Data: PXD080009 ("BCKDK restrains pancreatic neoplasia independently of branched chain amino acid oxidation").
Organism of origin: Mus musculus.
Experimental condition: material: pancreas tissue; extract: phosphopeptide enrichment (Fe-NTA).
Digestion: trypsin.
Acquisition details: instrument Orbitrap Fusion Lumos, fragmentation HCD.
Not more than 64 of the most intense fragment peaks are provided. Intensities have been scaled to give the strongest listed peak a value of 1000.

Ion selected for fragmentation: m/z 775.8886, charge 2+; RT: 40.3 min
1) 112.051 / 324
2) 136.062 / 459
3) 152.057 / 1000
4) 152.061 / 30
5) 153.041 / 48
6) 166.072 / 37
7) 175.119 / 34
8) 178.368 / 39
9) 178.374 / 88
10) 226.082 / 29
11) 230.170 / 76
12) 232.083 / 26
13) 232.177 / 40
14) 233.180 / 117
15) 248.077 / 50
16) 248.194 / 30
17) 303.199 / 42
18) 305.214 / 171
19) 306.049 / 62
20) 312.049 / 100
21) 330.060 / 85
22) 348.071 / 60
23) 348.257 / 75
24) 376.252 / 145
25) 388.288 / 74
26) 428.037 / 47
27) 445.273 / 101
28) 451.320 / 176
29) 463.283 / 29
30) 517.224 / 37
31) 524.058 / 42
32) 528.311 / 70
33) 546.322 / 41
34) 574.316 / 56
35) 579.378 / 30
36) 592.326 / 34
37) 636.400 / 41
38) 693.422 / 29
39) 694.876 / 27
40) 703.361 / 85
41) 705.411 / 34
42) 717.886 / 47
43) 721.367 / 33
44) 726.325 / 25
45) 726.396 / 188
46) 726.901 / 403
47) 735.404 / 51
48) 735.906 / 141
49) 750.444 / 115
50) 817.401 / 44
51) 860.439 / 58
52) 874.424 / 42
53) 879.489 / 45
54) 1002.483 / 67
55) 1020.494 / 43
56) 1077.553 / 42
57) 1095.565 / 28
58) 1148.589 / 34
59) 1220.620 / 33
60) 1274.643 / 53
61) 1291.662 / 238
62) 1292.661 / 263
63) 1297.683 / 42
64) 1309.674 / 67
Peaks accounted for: 451.320 [y1], 579.378 [y2], 636.400 [y3], 693.422 [y4], 750.444 [y5], 879.489 [y6], 376.252 [b1], 1077.553 [y8-H3PO4], 445.273 [b2-H3PO4], 574.316 [b3-H3PO4], 703.361 [b4-H3PO4], 817.401 [b6-H3PO4], 874.424 [b7-H3PO4], 1002.483 [b8-H3PO4], 348.257 [a1], 726.901 [p-H3PO4^2], 305.214 [intact tag]
Interpretation: [TMTpro]-AS[Phospho]EEGGGQK[TMTpro]
Confidence: secure, 99%
Explained intensity: 27%
Backbone bonds with an ion: 7 of 8
Organism: Mus musculus